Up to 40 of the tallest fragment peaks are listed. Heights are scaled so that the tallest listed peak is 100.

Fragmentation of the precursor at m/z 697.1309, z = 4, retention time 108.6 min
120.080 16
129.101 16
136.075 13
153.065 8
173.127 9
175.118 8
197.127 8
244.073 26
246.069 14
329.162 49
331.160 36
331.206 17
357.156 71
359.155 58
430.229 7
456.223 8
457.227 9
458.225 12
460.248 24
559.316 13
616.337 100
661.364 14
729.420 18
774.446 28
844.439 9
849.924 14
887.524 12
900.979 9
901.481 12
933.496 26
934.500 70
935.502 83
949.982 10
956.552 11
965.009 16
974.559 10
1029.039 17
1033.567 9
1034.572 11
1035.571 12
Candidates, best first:
  KGIQSFLLSIYNEHGIQQIGVEVGR	near certain, 99%
Mods: none | Molecular formula: C125H201N35O37 | Taxon: Homo sapiens | Precursor neutral mass: 2784.494 Da | Residues whose order the peaks leave open: K1-F6, Y11-G15, V23-G24
Explained peaks:
120.080 16 imm F
129.101 16 ?
136.075 13 imm Y
153.065 8 ?
173.127 9 ?
175.118 8 y1+
197.127 8 ?
244.073 26 ?
246.069 14 ?
329.162 49 ?
331.160 36 ?
331.206 17 y3+
357.156 71 ?
359.155 58 ?
430.229 7 ?
456.223 8 ?
457.227 9 ?
458.225 12 ?
460.248 24 y4+
559.316 13 y5+
616.337 100 y6+
661.364 14 b6+
729.420 18 y7+
774.446 28 b7+
844.439 9 b15++
849.924 14 y15++
887.524 12 b8+
900.979 9 b16++
901.481 12 b16++ iso1
933.496 26 ?
934.500 70 ?
935.502 83 ?
949.982 10 y17++
956.552 11 b9-H2O+
965.009 16 b17++
974.559 10 b9+
1029.039 17 b18++
1033.567 9 ?
1034.572 11 ?
1035.571 12 ?

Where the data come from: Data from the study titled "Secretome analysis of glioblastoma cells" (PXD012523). Taxon: Homo sapiens. The study asks which proteins glioblastoma cells secrete under hypoxia in a PERK-dependent way. Conditioned serum-free media from LN308 cells were collected after 72 h under hypoxia or normoxia, with or without the PERK inhibitor GSK2606414, and analysed by label-free shotgun proteomics. Recorded for this sample: strain: LN308 glioblastoma cell line; material: conditioned medium (secretome); medium: serum-free DMEM; extract: ethanol-precipitated proteins, tryptic digest. Protein digestion was performed with trypsin. Run on Q Exactive, fragmented with HCD.